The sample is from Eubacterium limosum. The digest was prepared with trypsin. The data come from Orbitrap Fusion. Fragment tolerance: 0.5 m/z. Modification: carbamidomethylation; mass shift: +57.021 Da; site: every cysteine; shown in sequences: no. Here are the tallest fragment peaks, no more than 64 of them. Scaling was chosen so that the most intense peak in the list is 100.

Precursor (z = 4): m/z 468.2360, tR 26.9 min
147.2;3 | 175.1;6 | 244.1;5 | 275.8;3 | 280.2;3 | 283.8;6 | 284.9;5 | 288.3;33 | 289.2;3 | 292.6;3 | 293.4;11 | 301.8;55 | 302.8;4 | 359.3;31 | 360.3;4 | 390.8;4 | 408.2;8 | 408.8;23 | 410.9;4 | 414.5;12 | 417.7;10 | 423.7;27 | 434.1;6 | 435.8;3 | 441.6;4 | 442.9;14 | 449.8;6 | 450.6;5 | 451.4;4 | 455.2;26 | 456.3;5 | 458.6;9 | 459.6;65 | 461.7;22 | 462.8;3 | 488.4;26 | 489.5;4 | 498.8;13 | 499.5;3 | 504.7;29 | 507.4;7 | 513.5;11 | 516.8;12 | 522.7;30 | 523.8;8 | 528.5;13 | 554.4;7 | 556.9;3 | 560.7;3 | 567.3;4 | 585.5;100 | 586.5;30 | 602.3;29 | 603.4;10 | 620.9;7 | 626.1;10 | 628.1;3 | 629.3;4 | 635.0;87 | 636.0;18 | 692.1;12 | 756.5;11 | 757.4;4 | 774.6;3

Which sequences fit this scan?
AHNREEFIDGVNEALR
Confidence: 99%
Other candidates: none in contention

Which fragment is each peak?
175.1,y1
288.3,y2
301.8,y5^2
359.3,y3
360.3,y3 13C
423.7,b11^3
442.9,b7^2
461.7,b12^3
488.4,y4
489.5,y4 13C
499.5,b8^2
504.7,b13^3
516.8,y13^3
528.5,b14^3
556.9,b9^2
585.5,b10^2
602.3,y5
603.4,y5 13C
626.1,b11-H2O^2
635.0,b11^2
692.1,b12^2
756.5,b13^2
774.6,y13^2

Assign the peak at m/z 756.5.
The m/z 756.5 peak is b13^2, meaning the first 13 residues (AHNREEFIDGVNE), charge 2+.

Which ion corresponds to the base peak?
The ion at m/z 585.5 is b10^2, corresponding to the first 10 residues (AHNREEFIDG), charge 2+.

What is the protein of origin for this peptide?
D-alanine--D-alanine ligase (ddl, A0A6N2Z8H5), residues 349 to 364.

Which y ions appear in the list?
y1, y2, y3, y4, y5 and y13.